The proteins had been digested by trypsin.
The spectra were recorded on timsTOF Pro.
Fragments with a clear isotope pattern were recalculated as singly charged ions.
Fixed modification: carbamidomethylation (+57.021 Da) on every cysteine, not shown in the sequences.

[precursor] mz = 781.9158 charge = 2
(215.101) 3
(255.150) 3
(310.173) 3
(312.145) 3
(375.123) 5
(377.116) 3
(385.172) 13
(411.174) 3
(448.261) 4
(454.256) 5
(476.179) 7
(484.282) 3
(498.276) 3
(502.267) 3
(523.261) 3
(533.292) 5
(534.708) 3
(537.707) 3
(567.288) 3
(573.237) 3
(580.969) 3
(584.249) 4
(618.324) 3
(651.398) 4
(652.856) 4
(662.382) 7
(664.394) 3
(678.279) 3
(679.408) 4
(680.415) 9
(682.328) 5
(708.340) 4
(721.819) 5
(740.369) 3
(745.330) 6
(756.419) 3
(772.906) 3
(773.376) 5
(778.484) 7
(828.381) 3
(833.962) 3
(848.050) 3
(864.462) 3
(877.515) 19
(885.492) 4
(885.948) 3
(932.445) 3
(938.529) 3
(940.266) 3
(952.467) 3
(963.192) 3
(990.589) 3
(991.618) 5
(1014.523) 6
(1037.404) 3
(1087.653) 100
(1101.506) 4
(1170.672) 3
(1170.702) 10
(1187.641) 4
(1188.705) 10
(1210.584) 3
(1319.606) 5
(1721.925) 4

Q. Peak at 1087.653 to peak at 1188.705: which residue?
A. Gap 101.052: threonine (T), residue mass 101.048.

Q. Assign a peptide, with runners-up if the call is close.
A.
- VDCTPLLNQLVYK (confidence 0.99)

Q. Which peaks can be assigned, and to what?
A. {"b2": 215.101, "y2": 310.173, "b4": 476.179, "b5": 573.237, "internal PLLNQL": 679.408, "parent-H2O^2": 772.906, "y7": 877.515, "y8": 990.589, "y9": 1087.653, "y10-H2O": 1170.702, "y10": 1188.705}